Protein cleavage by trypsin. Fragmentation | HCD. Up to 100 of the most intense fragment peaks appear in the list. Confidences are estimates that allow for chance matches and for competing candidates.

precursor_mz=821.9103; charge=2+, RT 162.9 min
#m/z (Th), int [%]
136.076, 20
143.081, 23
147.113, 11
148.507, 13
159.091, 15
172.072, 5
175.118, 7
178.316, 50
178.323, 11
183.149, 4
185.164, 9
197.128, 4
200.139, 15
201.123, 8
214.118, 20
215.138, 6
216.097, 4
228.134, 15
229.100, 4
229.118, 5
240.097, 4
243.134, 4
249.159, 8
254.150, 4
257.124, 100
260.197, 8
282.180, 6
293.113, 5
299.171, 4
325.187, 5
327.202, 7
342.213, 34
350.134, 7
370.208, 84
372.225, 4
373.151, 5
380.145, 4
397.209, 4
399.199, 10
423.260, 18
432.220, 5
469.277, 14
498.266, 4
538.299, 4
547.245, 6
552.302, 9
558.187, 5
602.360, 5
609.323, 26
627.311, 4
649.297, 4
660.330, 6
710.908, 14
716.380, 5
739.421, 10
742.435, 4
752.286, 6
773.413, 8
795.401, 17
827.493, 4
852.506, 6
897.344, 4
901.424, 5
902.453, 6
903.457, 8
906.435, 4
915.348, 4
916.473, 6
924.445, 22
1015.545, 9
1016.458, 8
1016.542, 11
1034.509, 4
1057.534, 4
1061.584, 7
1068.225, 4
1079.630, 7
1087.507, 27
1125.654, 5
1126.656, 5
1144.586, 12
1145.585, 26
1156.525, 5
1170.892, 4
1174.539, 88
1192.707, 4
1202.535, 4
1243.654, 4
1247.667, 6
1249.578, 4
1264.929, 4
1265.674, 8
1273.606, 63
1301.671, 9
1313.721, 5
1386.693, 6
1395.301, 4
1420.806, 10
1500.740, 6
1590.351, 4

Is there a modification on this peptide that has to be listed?
Yes, the peptide carries carbamylation on the N-terminus.

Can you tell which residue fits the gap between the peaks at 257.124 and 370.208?
A difference of 113.084 is observed; it matches leucine or isoleucine (L/I), residue mass 113.084.

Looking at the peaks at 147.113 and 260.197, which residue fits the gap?
The gap amounts to 113.084; the matching residue is leucine or isoleucine (L/I) at residue mass 113.084.

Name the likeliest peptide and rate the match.
[+43.0058]-VNIVSYEWGEYIK (85%)

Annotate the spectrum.
mz,ion
136.076,imm Y
143.081,b1
147.113,y1
159.091,imm W
200.139,internal NI-CO
228.134,internal NI
240.097,b2-NH3
257.124,b2
260.197,y2
293.113,internal YE
327.202,internal NIV
342.213,a3
350.134,internal GEY
370.208,b3
373.151,internal EWG
380.145,internal SYE
423.260,y3
469.277,b4
538.299,b5-H2O
552.302,y4
609.323,y5
795.401,y6
906.435,y7-H2O
924.445,y7
1087.507,y8
1156.525,y9-H2O
1174.539,y9
1273.606,y10
1386.693,y11
1500.740,y12

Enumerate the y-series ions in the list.
y1, y2, y3, y4, y5, y6, y7, y8, y9, y10, y11 and y12.

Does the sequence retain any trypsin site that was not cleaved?
None were missed.